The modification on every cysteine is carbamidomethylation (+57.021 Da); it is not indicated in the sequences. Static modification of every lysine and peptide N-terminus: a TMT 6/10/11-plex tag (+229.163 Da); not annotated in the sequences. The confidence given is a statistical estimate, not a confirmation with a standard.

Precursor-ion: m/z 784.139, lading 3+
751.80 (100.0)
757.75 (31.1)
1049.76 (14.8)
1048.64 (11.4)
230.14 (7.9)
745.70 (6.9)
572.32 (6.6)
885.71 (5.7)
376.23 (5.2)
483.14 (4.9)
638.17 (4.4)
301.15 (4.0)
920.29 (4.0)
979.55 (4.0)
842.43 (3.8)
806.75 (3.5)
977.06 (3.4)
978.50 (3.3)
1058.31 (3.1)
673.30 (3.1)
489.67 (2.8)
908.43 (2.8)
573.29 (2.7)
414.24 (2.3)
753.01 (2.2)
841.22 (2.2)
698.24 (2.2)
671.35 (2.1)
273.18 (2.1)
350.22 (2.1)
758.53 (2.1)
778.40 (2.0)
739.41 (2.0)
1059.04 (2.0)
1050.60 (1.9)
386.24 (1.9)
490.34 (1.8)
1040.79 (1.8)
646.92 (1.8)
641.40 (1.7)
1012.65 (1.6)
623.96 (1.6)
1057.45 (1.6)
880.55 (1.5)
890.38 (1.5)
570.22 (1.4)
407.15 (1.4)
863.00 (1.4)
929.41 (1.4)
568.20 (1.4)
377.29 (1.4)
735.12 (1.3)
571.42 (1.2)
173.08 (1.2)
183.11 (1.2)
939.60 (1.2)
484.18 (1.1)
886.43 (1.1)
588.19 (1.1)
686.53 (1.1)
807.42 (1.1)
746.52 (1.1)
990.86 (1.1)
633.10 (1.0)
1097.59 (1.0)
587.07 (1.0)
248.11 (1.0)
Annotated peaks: 376.23 is y1, 572.32 is y3, 671.35 is y4, 806.75 is y13^2+, 885.71 is y15^2+, 301.15 is b1, 414.24 is b2, 739.41 is b5, 908.43 is b8-H3PO4, 638.17 is b11-H3PO4^2+, 841.22 is b15-H3PO4^2+, 273.18 is a1, 751.80 is parent-H3PO4^3+, 377.29 is y1 isotope, 573.29 is y3 isotope
Rank 1: ALS[Phospho]SAGPIPIRPPIVPVK
Confidence: very likely, 85%
Runners-up: ALSS[Phospho]AGPIPIRPPIVPVK [long shot, 10%]
The site of the modification is ambiguous.
Modified residues: phosphorylation on S3; Chemical formula: C101[13C]8H187N24[15N]2O28P; Bond coverage: 7 of 17; Residues whose order the peaks leave open: S4-A5, G6-I14, P16-V17

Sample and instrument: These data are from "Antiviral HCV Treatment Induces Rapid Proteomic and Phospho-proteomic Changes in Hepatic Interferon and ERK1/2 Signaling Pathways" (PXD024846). The sample comes from Homo sapiens. MS used: Orbitrap Fusion. Fragments were measured at unit resolution, so match them within 0.5 m/z.